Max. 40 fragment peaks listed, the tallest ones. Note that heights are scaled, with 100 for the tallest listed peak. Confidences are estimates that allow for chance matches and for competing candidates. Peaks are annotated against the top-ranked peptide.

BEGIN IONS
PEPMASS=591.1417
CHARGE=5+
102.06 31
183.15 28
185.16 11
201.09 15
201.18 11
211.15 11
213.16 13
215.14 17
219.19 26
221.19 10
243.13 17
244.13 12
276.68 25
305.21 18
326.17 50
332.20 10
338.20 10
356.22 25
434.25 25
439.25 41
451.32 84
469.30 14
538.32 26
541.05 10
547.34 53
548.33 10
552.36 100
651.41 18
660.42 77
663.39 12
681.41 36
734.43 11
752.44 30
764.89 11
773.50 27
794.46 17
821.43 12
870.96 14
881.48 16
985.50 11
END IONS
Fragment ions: {"y1 +K(itraq8)": 451.32, "y2 +T": 552.36, "y2^2": 276.68, "y3 +E": 681.41, "y4 +A": 752.44, "y5 +E": 881.48, "b2 +EI": 243.13, "b3 +L": 356.22, "b4 +L": 469.30, "b7 +PID": 794.46, "y3-H2O": 663.39, "y3-H2O^2": 332.20, "y4-H2O": 734.43, "b3-H2O": 338.20, "a1": 102.06, "a2": 215.14, "LP-CO internal": 183.15, "IV-CO internal": 185.16, "AE internal": 201.09, "LP internal": 211.15, "IV internal": 213.16, "PID internal": 326.17, "LPID internal": 439.25, "PIDIV internal": 538.32, "DK(itraq8) internal": 548.33, "PIDIVI internal": 651.41, "whole tag": 305.21}
ID: EILLPIDIVIADK(itraq8)FDAEAETK(itraq8)
P(correct): 0.90
Mods: an iTRAQ 8-plex tag on K13 and an iTRAQ 8-plex tag on K21 | Calculated mass: 2950.6728 Da | Backbone bonds with an ion: 9 of 20 | Taxon: Phaeodactylum tricornutum | Measured neutral mass: 2950.672 Da | Order not fixed by the main ion series: E1-I2, P5-D7, I8-A16

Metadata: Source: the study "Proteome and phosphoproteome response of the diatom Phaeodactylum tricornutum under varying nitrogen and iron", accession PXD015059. Organism(s): Phaeodactylum tricornutum. Sample conditions: material: cells. The sample was digested using trypsin. For these measurements the instrument was LTQ Orbitrap Velos.